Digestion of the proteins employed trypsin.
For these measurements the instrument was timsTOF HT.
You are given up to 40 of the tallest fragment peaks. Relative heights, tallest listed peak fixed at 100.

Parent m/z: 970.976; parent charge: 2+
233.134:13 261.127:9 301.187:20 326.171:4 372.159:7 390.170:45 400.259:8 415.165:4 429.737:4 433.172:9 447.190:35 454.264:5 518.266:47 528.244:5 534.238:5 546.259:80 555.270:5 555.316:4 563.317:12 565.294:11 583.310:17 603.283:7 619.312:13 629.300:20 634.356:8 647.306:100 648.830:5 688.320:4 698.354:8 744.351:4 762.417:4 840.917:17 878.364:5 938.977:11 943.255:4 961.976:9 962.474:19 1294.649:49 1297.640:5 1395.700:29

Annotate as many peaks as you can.
233.134,a2+
261.127,b2+
301.187,y3+
326.171,b3-CH4SO+
372.159,b3-H2O+
390.170,b3+
400.259,y4+
447.190,b4+
518.266,a5+
528.244,b5-H2O+
546.259,b5+
563.317,y5+
583.310,b6-CH4SO+
619.312,a6+
629.300,b6-H2O+
634.356,y6+
647.306,b6+
698.354,y13++
744.351,b7+
762.417,y7+
840.917,y16++
938.977,parent-CH4SO++
961.976,parent-H2O++
962.474,parent-NH3++
1294.649,y12+
1395.700,y13+

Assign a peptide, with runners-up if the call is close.
#1 M(+15.99)IEGVTPTGNYQAYVGPK (99%)

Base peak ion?
m/z 647.306 is assigned as b6+, that is, the first 6 residues (MIEGVT), charge 1+.

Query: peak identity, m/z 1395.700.
The signal at m/z 1395.700 corresponds to y13+, namely the last 13 residues (TPTGNYQAYVGPK), charge 1+.

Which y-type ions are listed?
y3, y4, y5, y6, y7, y12, y13 and y16.